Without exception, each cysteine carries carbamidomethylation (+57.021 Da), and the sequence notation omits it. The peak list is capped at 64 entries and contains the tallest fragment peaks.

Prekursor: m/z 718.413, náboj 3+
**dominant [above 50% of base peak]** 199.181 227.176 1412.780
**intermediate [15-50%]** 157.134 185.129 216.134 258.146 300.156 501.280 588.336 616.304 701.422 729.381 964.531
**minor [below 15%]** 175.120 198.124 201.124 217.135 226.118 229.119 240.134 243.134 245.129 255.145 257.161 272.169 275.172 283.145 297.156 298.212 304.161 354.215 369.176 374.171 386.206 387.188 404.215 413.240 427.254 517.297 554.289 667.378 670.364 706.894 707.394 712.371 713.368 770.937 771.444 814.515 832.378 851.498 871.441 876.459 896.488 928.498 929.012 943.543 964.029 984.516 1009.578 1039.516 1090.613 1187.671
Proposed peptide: LLADLSKPGAPFELLALEQK (0.99)
Formula: C100H165N23O29
Matched intensity: 69%
Bond coverage: 14 of 19
Protein match: Ancillary SecYEG translocon subunit/Cell division coordinator CpoB TPR domain-containing protein (Pden_2425, A1B4R8)
Precursor neutral mass: 2152.217 Da
Residues the ladder does not order: L5-S6, P8-A10, Q19-K20
Ions assigned:
  198.124 SK-H2O internal
  199.181 a2
  201.124 LS internal
  216.134 SK internal
  217.135 PF-CO internal
  226.118 PGA internal
  227.176 b2
  229.119 DL internal
  243.134 EL internal
  245.129 PF internal
  257.161 y2-H2O
  258.146 y2-NH3
  275.172 y2
  298.212 b3
  300.156 LAD internal
  354.215 KPGA internal
  374.171 PFE internal
  386.206 y3-H2O
  387.188 y3-NH3
  404.215 y3
  413.240 b4
  517.297 y4
  588.336 y5
  670.364 b13^2+
  701.422 y6
  706.894 y13^2+
  707.394 y13^2+ isotope
  770.937 y14^2+
  771.444 y14^2+ isotope
  943.543 y8
  964.029 y18^2+
  964.531 y18^2+ isotope
  1090.613 y9
  1187.671 y10
  1412.780 y13
Apparently also in the isolation window: AIIEKPAQPPSNFAVTGLYFLDGTAPR [z=4] - y1 175.120, b2 185.129, b4 427.254, y5 501.280, y6 616.304, b8 851.498, y8 876.459, y9 1039.516

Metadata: Origin (species): Paracoccus denitrificans PD1222. The study asks how marine Proteobacteria assimilate glyoxylate derived from glycolate, and proposes the β-hydroxyaspartate cycle. The proteome of Paracoccus denitrificans grown on glycolate was compared with growth on succinate, with four replicate cultures per carbon source. The protease here was trypsin. Which instrument? Q Exactive.